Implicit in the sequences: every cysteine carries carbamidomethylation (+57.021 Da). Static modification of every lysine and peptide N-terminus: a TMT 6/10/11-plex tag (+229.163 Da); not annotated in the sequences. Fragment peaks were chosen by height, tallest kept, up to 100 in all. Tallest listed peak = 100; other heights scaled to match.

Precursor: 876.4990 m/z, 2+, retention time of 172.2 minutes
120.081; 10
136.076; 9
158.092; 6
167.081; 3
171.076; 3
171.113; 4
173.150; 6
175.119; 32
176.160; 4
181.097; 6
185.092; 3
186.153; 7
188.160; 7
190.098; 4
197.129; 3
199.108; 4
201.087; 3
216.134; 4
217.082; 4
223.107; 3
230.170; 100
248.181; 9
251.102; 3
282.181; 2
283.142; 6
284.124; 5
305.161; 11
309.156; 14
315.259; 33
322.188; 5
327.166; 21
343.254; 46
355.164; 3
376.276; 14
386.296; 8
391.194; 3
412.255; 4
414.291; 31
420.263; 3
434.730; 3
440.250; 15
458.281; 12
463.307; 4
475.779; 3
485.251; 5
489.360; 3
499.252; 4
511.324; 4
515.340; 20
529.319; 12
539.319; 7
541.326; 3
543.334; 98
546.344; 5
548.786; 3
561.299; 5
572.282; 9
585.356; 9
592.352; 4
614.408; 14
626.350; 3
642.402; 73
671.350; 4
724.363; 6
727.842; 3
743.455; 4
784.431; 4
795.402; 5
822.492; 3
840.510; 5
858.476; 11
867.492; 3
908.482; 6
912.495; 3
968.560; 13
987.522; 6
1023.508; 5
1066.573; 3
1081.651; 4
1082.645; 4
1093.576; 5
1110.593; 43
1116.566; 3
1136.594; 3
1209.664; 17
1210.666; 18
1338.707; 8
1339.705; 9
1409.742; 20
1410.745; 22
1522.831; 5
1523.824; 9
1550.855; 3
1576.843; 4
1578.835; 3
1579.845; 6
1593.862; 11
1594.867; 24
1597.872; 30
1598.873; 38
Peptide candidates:
* LAEVPTQLVSYFR, very high, 99%
Modified residues: only the fixed ones
Source protein: Copine-1 (CPNE1, Q99829)
Organism: Homo sapiens
Residues whose order the peaks leave open: P5-T6
Peaks accounted for:
120.08  immonium F
136.08  immonium Y
158.09  y1-17
171.11  internal PT-28
175.12  y1
181.10  internal PT-18
197.13  internal VP
199.11  internal PT
201.09  internal AE
223.11  internal SY-28
230.17  intact tag
251.10  internal SY
305.16  y2-17
309.16  internal PTQ-18
315.26  a1
322.19  y2
327.17  internal PTQ
343.25  b1
386.30  a2
414.29  b2
440.25  internal PTQL
485.25  y3
515.34  a3
539.32  internal PTQLV
543.33  b3
572.28  y4
614.41  a4
626.35  internal PTQLVS
642.40  b4
671.35  y5
784.43  y6
822.49  b6-18
840.51  b6
867.49  prec-18(2+)
912.50  y7
968.56  b7
1081.65  b8
1082.65  b8 M+1
1093.58  y9-17
1110.59  y9
1209.66  y10
1210.67  y10 M+1
1338.71  y11
1339.71  y11 M+1
1409.74  y12
1410.75  y12 M+1

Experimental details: The sample under study is from Homo sapiens. Sample conditions: material: lung tissue; clinical group: never-smoker lung adenocarcinoma without EGFR or ALK alteration; extract: tryptic peptides, high-pH reversed-phase fraction, global proteome; fraction: 20. Proteins were subjected to digestion with trypsin. MS/MS on Q Exactive, fragmentation by HCD.